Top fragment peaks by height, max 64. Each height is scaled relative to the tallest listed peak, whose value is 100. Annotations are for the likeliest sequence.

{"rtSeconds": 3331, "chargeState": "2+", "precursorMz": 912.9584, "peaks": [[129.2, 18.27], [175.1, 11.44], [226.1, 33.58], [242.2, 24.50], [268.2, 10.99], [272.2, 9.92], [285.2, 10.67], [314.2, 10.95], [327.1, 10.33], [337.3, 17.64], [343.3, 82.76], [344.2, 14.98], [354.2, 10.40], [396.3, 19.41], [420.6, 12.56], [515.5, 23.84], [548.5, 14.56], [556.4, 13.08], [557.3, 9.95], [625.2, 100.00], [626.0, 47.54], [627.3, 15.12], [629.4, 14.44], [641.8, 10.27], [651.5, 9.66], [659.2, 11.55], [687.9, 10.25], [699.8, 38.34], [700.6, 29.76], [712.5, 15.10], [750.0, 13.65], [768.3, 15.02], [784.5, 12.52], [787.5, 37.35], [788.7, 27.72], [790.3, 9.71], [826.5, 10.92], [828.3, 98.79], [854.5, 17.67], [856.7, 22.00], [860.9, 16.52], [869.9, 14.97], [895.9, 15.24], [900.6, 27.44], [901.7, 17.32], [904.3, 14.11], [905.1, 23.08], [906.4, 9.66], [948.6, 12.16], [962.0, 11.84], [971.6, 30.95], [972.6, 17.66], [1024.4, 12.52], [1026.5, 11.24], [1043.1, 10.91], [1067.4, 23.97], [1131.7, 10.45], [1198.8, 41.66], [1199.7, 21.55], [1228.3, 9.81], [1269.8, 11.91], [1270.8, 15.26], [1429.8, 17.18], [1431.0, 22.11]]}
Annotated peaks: 175.1 -> y1 +R, 343.3 -> y3 +PA, 515.5 -> y5 +GD, 629.4 -> y6 +N, 787.5 -> y8 +SA, 900.6 -> y9 +L, 971.6 -> y10 +A, 1198.8 -> y13 +GGL, 1269.8 -> y14 +A, 1429.8 -> y15 +C[Carbamidomethyl], 828.3 -> y17++ +PQ, 856.7 -> y18++ +G, 268.2 -> b3 +LGP, 396.3 -> b4 +Q, 556.4 -> b5 +C[Carbamidomethyl], 627.3 -> b6 +A, 854.5 -> b9 +GGL, 904.3 -> parent-H2O++, 901.7 -> y9 iso1, 972.6 -> y10 iso1, 1199.7 -> y13 iso1
Likeliest peptide: LGPQC[Carbamidomethyl]AGGLALSANGDPAR
Probability correct: 0.99
Runners-up: n/a
Modified residues: carbamidomethylation on C5; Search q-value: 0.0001; Protein: Molybdenum cofactor guanylyltransferase (mobA, A0A2N9AJ01); Residues whose order the peaks leave open: G7-L9, S12-A13, G15-D16, P17-A18

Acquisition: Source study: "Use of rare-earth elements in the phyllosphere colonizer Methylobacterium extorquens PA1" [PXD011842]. The biological source of the sample is Methylorubrum extorquens PA1. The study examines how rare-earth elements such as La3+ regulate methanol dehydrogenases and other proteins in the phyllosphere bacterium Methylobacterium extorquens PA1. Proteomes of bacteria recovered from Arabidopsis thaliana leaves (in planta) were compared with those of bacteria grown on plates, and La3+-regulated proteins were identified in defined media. Protease: trypsin. The mass spectrometer used was Orbitrap Fusion, with HCD as the fragmentation method. MS2 resolution: low (0.5 m/z tolerance).